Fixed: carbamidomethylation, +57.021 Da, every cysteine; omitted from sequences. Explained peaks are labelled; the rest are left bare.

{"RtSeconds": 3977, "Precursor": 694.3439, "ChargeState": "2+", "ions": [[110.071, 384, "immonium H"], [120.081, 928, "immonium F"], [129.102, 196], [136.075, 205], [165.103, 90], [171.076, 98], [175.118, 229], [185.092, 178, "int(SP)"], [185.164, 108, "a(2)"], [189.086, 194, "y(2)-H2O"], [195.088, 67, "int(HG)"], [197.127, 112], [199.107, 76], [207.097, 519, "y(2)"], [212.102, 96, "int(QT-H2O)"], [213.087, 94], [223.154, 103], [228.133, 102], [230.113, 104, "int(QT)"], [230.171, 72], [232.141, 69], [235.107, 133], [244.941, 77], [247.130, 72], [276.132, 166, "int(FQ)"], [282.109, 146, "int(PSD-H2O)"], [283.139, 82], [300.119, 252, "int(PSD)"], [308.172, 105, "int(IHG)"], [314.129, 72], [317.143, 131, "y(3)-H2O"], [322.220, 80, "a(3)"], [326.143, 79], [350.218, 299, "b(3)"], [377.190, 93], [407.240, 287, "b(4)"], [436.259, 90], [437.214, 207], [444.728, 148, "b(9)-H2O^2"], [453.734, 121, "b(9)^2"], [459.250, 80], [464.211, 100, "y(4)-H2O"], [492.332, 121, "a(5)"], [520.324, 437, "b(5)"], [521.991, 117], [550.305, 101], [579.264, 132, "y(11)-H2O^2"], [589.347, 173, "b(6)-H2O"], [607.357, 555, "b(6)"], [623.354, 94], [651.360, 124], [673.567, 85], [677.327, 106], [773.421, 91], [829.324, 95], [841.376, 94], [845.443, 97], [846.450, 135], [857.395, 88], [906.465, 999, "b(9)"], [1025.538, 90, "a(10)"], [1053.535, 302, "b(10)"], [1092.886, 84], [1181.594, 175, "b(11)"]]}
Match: VIHGISPSDFQTS
Assignment confidence: 0.99
Formula: C61H94N16O21
Calculated mass: 1386.6779 Da
Mass error: -3.4 ppm
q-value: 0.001
Specificity: one end was not made by the enzyme

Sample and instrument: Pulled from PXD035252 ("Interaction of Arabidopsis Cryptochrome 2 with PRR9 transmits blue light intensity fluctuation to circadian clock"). Sampled organism(s): Arabidopsis thaliana. For digestion, trypsin was used. These are HCD spectra acquired on Orbitrap Fusion Lumos.